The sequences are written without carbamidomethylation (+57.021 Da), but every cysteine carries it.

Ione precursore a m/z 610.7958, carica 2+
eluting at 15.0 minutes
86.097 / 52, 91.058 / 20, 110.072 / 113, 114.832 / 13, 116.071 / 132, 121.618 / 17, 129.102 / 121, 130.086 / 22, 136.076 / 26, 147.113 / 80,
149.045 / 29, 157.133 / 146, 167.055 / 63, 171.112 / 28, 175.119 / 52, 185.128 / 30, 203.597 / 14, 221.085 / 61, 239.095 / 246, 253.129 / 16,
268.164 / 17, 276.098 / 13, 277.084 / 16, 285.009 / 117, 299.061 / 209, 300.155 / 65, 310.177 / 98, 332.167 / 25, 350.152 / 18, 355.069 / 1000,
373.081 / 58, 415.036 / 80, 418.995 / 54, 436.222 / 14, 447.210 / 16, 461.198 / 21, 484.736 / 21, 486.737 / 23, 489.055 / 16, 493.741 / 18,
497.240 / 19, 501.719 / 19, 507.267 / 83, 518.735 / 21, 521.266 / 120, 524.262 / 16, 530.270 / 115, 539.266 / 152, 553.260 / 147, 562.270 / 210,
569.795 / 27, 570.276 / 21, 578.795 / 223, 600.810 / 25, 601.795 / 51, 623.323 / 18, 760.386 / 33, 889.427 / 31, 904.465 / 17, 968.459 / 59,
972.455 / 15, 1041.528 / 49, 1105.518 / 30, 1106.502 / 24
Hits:
  AIM[Oxidation]EHVRDHP [0.99]
Elemental formula: C51H81N17O16S
Intensity explained: 28%
Protein: Carboxypeptidase A2 (CPA2, P48052)
Location: 409-418
Taxon: Homo sapiens
Termini: one end was not made by the enzyme
Order not fixed by the main ion series: A1-I2, R7-D8
Assigned peaks:
imm. L/I	86.097
imm. H	110.072
y1	116.071
a2	157.133
b2	185.128
y2	253.129
b3-CH4SO	268.164
b3	332.167
y3-H2O	350.152
b4	461.198
b8++	484.736
y8-CH4SO++	486.737
y8++	518.735
y4	524.262
b9++	553.260
parent-CH4SO++	578.795
parent-H2O++	601.795
y5	623.323
y6	760.386
y7	889.427
b8-CH4SO	904.465
b8	968.459
b9-CH4SO	1041.528
b9	1105.518

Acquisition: Digestion: trypsin.